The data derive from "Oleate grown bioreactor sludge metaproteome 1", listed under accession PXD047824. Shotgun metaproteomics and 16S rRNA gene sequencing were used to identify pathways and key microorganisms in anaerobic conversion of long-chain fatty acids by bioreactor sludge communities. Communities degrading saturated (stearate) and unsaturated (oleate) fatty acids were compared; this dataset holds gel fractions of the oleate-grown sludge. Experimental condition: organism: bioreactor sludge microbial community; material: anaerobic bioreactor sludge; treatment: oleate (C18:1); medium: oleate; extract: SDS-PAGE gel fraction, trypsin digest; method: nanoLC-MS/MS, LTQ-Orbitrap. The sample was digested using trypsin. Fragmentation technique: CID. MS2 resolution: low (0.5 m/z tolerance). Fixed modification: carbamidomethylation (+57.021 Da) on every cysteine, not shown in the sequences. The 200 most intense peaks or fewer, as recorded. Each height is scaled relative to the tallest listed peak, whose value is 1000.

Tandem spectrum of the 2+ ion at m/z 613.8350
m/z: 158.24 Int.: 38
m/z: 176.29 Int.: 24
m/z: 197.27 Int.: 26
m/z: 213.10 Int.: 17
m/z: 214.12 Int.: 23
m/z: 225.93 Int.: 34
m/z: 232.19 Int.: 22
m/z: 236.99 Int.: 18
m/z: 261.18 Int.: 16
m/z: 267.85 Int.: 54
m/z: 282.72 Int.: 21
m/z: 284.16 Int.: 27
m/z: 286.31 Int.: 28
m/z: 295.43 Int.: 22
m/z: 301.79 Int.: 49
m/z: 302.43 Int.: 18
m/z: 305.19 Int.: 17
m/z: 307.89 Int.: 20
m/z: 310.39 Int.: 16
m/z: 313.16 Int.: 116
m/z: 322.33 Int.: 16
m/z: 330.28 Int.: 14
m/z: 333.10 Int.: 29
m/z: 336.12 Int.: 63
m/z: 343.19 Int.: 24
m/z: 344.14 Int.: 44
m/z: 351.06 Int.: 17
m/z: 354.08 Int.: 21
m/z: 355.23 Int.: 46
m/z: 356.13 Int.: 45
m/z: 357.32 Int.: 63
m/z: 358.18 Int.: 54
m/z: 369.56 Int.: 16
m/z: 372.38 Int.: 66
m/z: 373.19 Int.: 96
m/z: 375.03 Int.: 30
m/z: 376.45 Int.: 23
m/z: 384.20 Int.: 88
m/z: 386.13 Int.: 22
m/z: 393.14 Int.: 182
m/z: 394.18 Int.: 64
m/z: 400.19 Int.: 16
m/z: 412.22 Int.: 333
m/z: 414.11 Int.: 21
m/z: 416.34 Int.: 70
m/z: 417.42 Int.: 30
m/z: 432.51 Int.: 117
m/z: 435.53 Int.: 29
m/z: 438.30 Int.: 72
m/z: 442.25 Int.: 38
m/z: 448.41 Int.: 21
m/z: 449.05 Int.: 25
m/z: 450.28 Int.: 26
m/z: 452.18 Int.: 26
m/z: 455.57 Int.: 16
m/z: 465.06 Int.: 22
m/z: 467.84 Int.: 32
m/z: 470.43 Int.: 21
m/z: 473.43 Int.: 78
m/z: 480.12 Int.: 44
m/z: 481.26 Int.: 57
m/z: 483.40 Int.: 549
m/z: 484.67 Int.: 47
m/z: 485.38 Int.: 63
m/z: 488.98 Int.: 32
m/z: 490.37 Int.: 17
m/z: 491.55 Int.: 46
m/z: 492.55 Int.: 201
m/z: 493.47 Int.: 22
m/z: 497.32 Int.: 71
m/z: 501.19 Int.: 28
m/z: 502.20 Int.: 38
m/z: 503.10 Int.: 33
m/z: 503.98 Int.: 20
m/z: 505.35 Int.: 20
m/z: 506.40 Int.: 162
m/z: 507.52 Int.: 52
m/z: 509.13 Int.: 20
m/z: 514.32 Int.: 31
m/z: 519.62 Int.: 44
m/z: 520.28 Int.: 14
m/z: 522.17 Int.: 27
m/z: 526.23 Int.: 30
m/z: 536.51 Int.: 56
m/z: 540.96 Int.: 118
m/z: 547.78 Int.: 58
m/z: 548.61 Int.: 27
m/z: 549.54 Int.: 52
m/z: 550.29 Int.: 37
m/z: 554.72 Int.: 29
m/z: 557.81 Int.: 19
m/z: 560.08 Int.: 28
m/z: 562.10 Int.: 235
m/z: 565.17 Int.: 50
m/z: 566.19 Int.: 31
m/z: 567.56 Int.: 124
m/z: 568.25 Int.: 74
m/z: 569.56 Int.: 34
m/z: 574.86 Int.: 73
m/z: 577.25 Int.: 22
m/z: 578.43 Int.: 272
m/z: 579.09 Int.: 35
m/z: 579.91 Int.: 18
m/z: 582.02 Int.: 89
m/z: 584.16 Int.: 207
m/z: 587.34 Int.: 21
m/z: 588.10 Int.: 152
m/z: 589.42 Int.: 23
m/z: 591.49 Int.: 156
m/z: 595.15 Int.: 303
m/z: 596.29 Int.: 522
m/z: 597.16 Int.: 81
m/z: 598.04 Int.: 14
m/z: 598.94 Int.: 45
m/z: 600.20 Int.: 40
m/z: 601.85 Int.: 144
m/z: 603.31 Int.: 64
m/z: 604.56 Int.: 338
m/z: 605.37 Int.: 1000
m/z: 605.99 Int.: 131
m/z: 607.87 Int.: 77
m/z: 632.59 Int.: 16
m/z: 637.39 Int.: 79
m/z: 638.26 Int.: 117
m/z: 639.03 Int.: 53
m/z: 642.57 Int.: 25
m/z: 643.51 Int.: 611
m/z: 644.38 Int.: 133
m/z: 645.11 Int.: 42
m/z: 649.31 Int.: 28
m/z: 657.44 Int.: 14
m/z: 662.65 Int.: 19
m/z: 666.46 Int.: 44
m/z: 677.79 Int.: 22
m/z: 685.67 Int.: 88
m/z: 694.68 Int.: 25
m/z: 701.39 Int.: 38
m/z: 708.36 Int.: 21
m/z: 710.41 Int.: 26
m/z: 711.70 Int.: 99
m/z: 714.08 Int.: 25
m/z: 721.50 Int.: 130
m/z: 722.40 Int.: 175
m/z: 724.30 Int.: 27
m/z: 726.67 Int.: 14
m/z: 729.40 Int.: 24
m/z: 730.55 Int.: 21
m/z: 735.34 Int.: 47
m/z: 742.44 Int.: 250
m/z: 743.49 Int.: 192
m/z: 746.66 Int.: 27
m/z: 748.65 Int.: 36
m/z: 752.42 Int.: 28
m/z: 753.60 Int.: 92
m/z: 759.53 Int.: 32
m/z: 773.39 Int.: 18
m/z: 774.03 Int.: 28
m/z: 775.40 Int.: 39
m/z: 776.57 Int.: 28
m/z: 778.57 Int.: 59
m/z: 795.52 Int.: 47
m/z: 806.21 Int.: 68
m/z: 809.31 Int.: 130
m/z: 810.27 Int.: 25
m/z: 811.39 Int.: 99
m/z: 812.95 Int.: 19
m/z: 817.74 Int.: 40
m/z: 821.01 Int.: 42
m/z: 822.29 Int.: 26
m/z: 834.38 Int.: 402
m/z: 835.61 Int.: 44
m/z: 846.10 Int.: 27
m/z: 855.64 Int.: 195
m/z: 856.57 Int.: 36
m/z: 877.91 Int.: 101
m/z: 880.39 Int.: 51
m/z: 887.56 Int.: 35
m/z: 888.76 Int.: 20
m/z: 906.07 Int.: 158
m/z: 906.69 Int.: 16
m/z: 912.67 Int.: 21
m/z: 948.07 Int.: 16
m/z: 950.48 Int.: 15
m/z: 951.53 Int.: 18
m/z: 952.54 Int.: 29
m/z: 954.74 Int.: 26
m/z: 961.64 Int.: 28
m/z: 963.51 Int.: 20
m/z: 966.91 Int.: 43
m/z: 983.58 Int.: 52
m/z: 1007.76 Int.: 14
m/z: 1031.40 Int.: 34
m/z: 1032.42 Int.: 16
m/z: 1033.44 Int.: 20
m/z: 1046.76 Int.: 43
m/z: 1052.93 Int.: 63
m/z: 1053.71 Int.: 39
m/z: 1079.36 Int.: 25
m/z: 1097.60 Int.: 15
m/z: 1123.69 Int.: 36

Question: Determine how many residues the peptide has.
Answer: Number of residues: 10.

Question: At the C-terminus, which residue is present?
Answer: That is arginine (R).

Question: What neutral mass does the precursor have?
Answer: 1225.655 Da. Working: subtract the proton mass 1.00728 from the m/z, then multiply by 2.

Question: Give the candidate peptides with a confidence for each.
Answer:
- NEQLVHLAFR | confident, 98%

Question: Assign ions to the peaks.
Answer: y5 at 643.51, b7 at 834.38, p-H2O²⁺ at 604.56, y6 at 742.44, b5 at 584.16, y8²⁺ at 492.55, y7 at 855.64, y3 at 393.14, y4 at 506.40, y5+i at 644.38, b6 at 721.50, y3+i at 394.18, y4+i at 507.52, y8 at 983.58, a3 at 344.14, y7+i at 856.57

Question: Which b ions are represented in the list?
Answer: b5, b6 and b7.